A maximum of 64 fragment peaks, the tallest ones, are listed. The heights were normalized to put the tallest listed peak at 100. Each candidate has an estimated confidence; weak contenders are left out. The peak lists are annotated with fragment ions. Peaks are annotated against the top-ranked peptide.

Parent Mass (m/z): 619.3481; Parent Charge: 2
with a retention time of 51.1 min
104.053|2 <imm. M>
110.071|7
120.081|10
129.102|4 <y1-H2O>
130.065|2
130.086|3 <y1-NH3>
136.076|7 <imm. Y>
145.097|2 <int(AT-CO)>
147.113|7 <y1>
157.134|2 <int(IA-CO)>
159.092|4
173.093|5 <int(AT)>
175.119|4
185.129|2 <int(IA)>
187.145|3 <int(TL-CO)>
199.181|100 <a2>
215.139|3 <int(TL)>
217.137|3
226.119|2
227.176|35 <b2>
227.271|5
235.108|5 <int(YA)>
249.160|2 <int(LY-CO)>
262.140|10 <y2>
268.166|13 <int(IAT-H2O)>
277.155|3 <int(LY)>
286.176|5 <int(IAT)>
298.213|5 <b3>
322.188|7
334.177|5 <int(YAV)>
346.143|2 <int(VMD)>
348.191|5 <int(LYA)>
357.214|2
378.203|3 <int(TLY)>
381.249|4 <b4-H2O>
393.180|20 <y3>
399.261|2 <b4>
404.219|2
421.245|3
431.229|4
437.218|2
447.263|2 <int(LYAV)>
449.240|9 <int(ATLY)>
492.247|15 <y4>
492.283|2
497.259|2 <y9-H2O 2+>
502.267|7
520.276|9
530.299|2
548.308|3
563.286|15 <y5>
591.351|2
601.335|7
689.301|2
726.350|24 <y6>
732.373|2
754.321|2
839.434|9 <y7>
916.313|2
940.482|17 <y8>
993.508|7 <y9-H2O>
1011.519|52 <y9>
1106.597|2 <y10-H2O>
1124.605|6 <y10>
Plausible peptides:
* IIATLYAVMDK [almost certain, 99%]
Modifications: none
Molecular formula: C57H96N12O16S
Calculated mass: 1236.6788 Da
Precursor error: +2.3 ppm
Intensity explained: 82%
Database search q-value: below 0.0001
Measured neutral mass: 1236.682 Da
Residues the ladder does not order: none

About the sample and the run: Enzyme: trypsin. Fragmentation by HCD.